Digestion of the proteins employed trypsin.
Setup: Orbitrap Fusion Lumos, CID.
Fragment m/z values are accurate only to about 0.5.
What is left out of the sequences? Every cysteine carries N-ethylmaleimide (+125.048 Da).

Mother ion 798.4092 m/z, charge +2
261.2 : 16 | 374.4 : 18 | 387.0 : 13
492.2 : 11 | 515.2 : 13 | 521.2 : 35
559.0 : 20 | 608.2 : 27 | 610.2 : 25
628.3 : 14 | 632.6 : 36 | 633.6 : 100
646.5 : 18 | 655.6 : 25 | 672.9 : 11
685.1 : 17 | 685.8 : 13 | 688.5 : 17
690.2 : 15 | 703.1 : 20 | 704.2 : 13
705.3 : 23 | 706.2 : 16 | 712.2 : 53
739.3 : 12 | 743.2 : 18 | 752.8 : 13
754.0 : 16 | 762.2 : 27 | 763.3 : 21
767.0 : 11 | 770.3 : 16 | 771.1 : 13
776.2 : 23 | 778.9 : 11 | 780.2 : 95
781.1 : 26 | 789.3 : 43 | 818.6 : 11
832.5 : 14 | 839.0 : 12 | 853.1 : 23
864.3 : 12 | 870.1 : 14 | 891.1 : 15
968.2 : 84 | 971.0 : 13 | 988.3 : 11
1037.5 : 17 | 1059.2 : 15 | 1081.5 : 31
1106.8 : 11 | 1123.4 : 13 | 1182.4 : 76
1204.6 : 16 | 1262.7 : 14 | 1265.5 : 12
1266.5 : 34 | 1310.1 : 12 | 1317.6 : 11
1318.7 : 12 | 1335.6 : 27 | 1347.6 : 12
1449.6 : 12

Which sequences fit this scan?
TAIQTIDNMSFINK
Match confidence: confident, 99%
Other contenders: n/a

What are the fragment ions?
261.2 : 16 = y2 | 374.4 : 18 = y3 | 387.0 : 13 = n/a
492.2 : 11 = n/a | 515.2 : 13 = b5 | 521.2 : 35 = y4
559.0 : 20 = n/a | 608.2 : 27 = y5 | 610.2 : 25 = b6-H2O
628.3 : 14 = b6 | 632.6 : 36 = n/a | 633.6 : 100 = n/a
646.5 : 18 = n/a | 655.6 : 25 = y11++ | 672.9 : 11 = n/a
685.1 : 17 = n/a | 685.8 : 13 = n/a | 688.5 : 17 = n/a
690.2 : 15 = n/a | 703.1 : 20 = n/a | 704.2 : 13 = n/a
705.3 : 23 = n/a | 706.2 : 16 = n/a | 712.2 : 53 = y12++
739.3 : 12 = y6 | 743.2 : 18 = b7 | 752.8 : 13 = n/a
754.0 : 16 = n/a | 762.2 : 27 = n/a | 763.3 : 21 = n/a
767.0 : 11 = n/a | 770.3 : 16 = n/a | 771.1 : 13 = n/a
776.2 : 23 = n/a | 778.9 : 11 = n/a | 780.2 : 95 = n/a
781.1 : 26 = n/a | 789.3 : 43 = parent-H2O++ | 818.6 : 11 = n/a
832.5 : 14 = n/a | 839.0 : 12 = n/a | 853.1 : 23 = y7
864.3 : 12 = n/a | 870.1 : 14 = n/a | 891.1 : 15 = n/a
968.2 : 84 = y8 | 971.0 : 13 = n/a | 988.3 : 11 = b9
1037.5 : 17 = n/a | 1059.2 : 15 = n/a | 1081.5 : 31 = y9
1106.8 : 11 = n/a | 1123.4 : 13 = n/a | 1182.4 : 76 = y10
1204.6 : 16 = n/a | 1262.7 : 14 = n/a | 1265.5 : 12 = n/a
1266.5 : 34 = n/a | 1310.1 : 12 = n/a | 1317.6 : 11 = b12-H2O
1318.7 : 12 = n/a | 1335.6 : 27 = b12 | 1347.6 : 12 = n/a
1449.6 : 12 = b13